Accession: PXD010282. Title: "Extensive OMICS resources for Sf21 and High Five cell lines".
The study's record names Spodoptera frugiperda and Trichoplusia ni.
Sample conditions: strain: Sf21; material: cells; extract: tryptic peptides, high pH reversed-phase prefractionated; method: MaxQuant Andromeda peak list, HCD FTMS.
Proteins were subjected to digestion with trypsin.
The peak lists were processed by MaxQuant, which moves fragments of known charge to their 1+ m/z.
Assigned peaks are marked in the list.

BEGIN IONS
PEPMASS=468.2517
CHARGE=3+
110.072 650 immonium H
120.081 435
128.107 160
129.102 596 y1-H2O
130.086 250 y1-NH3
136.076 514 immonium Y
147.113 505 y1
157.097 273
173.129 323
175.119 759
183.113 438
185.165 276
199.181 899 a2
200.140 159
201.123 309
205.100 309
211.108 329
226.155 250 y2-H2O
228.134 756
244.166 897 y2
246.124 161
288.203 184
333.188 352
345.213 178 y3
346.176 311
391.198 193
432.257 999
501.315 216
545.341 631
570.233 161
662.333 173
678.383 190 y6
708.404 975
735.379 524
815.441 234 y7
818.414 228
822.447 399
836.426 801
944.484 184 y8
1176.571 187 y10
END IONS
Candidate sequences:
1) LLTMEHAYVTPK [99%]
Modifications: none | Share of listed intensity explained: 34% | Protein match: SFRICE_001622 (SFRICE_001622, A0A2H1VKC5) | Protein's organism: Spodoptera frugiperda | Order not shown by the fragments: T3-M4, A7-V9